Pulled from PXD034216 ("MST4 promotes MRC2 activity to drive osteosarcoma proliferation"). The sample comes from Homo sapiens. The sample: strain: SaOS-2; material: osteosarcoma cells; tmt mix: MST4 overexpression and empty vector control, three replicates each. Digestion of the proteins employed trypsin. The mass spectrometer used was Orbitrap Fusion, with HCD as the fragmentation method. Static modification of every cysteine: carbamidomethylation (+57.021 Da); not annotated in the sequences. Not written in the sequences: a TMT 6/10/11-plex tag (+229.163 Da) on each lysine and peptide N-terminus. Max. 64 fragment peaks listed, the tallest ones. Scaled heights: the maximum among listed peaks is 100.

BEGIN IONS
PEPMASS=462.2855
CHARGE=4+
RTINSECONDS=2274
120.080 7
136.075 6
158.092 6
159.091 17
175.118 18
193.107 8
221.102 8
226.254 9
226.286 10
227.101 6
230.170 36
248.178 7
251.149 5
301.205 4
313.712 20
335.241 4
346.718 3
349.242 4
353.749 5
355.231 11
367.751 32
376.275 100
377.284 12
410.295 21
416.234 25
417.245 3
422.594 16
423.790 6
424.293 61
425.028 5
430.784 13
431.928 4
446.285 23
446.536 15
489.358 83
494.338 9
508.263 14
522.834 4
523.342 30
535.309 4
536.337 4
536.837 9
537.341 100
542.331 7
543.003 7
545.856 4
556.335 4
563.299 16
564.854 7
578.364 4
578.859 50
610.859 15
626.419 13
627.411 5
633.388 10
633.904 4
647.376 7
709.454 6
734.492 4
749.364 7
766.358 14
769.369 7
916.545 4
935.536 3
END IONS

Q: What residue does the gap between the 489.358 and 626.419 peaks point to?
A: The distance between the peaks is 137.061, which fits the residue mass of histidine (H), 137.059.

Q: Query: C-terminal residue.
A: Lysine, i.e. K.

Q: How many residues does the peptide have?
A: Length: 9 residues.

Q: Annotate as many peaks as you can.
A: F immonium 120.080; int PE 227.101; cleaved tag 230.170; int HL 251.149; y3++ 313.712; a1+ 349.242; b2++ 367.751; y1+ 376.275; b3++ 424.293; p-CH4SO++++ 446.285; p-CH4SO++++ 13C 446.536; y2+ 489.358; b5++ 537.341; b6++ 610.859; y3+ 626.419; y4-CH4SO+ 709.454; b2+ 734.492

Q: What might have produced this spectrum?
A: FKIPEM[+15.9949]HLK
Confidence: confident

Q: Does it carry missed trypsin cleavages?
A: 1 missed: after K2.